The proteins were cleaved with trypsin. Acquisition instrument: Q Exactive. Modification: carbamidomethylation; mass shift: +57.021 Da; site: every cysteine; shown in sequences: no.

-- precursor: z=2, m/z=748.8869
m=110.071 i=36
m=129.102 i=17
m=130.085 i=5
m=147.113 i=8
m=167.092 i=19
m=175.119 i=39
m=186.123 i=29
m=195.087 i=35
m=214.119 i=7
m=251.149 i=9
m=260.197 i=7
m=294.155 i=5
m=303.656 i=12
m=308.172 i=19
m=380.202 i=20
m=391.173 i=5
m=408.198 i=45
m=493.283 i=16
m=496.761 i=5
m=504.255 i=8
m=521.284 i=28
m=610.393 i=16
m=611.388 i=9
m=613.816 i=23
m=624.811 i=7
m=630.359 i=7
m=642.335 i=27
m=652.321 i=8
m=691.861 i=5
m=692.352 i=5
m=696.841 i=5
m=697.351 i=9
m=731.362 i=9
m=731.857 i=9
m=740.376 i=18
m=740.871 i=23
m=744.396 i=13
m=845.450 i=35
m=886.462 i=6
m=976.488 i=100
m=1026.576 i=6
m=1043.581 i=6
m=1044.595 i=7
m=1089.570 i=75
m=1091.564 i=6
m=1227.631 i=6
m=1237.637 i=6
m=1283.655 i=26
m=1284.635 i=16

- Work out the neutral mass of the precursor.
  1495.759 Da, obtained as 2 × (m/z − 1.00728).

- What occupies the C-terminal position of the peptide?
  Arginine, written R.

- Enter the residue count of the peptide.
  A total of 14 residues.

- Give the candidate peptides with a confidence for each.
  NVGHLMTNGAVLDR (confidence 0.99)

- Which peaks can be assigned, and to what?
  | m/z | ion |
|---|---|
| 175.119 | y1+ +R |
| 630.359 | y6+ |
| 744.396 | y7+ +N |
| 845.450 | y8+ +T |
| 976.488 | y9+ +M |
| 1089.570 | y10+ +L |
| 613.816 | y11++ +H |
| 1283.655 | y12+ +G |
| 642.335 | y12++ |
| 691.861 | y13++ +V |
| 214.119 | b2+ +NV |
| 408.198 | b4+ +GH |
| 521.284 | b5+ +L |
| 652.321 | b6+ +M |
| 391.173 | b4-NH3+ |
| 504.255 | b5-NH3+ |
| 186.123 | a2+ |
| 380.202 | a4+ |
| 740.376 | prec-NH3++ |
| 167.092 | int(GH-CO) |
| 195.087 | int(GH) |
| 251.149 | int(HL) |
| 294.155 | int(VGH) |
| 308.172 | int(GHL) |
| 110.071 | imm(H) |
| 740.871 | prec-NH3++ M+1 |

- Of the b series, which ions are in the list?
  b2, b4, b5 and b6.